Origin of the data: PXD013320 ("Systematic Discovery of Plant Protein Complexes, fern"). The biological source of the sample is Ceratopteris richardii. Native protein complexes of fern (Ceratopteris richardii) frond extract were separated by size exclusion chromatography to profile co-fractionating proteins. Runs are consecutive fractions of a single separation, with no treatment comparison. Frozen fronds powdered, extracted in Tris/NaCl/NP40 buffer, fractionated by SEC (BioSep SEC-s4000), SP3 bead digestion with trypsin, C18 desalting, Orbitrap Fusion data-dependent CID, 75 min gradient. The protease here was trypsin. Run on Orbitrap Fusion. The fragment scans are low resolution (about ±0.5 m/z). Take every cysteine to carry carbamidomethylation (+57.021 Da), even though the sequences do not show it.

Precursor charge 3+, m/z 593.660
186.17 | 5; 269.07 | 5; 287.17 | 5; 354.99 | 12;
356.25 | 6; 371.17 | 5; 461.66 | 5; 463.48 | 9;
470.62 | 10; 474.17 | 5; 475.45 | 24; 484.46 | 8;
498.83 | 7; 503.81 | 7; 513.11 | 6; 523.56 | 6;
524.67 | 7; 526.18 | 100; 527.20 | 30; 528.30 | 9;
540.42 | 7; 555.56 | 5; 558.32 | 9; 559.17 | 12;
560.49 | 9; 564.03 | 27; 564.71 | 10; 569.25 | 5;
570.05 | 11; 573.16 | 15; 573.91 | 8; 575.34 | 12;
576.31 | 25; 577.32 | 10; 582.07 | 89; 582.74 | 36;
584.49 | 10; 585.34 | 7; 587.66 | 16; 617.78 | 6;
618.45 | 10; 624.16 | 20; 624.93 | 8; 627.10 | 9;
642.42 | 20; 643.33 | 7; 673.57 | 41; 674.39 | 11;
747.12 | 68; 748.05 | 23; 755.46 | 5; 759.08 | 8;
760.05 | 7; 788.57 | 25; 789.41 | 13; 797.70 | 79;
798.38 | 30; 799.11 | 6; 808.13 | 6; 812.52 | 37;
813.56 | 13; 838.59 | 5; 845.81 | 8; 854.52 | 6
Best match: unknown